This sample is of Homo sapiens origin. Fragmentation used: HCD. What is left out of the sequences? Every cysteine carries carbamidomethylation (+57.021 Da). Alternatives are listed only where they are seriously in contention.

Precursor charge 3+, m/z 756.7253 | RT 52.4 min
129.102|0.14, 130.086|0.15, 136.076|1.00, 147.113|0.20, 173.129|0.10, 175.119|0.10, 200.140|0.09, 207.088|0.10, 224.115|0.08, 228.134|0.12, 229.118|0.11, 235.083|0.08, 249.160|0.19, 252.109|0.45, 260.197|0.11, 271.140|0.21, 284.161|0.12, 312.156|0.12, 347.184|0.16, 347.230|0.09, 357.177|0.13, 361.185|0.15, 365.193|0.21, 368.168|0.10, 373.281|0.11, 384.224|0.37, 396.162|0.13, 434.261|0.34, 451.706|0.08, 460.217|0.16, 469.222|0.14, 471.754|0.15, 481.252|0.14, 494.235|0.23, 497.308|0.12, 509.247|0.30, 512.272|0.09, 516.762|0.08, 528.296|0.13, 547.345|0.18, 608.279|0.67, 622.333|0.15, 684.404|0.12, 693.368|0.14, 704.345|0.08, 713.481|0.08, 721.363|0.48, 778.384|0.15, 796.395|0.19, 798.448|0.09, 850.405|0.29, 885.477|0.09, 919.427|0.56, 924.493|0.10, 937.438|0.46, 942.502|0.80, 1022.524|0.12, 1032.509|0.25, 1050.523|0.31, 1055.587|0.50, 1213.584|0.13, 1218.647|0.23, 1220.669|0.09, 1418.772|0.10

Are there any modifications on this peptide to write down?
None to report.

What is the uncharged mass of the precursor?
2267.154 Da, i.e. (m/z − 1.00728) × 3.

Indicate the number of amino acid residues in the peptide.
A total of 20 residues.

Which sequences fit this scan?
HNLENLESLYLGSNHISSIK
Estimated probability: 0.99

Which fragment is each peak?
y1-H2O (129.102) | y1-NH3 (130.086) | imm(Y) (136.076) | y1 (147.113) | internal-NL-CO (200.140) | a2 (224.115) | internal-NL (228.134) | b2-NH3 (235.083) | b2 (252.109) | y2 (260.197) | b3-H2O (347.184) | y3 (347.230) | internal-NLE (357.177) | b6²⁺ (361.185) | b3 (365.193) | internal-GSNH (396.162) | y4 (434.261) | b8-H2O²⁺ (460.217) | b8²⁺ (469.222) | y9²⁺ (471.754) | b4 (494.235) | b9-H2O²⁺ (516.762) | y10²⁺ (528.296) | y5 (547.345) | b5 (608.279) | y6 (684.404) | a6 (693.368) | b6 (721.363) | y7 (798.448) | b7 (850.405) | y8 (885.477) | b8-H2O (919.427) | y9-H2O (924.493) | b8 (937.438) | y9 (942.502) | a9 (1022.524) | b9-H2O (1032.509) | b9 (1050.523) | y10 (1055.587) | b10 (1213.584) | y11 (1218.647) | y13 (1418.772)

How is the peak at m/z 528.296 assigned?
The ion observed at m/z 528.296 is y10²⁺. It represents the last 10 residues (LGSNHISSIK), charge 2+.

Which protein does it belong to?
CD180 antigen (CD180, Q99467), residues 146 to 165.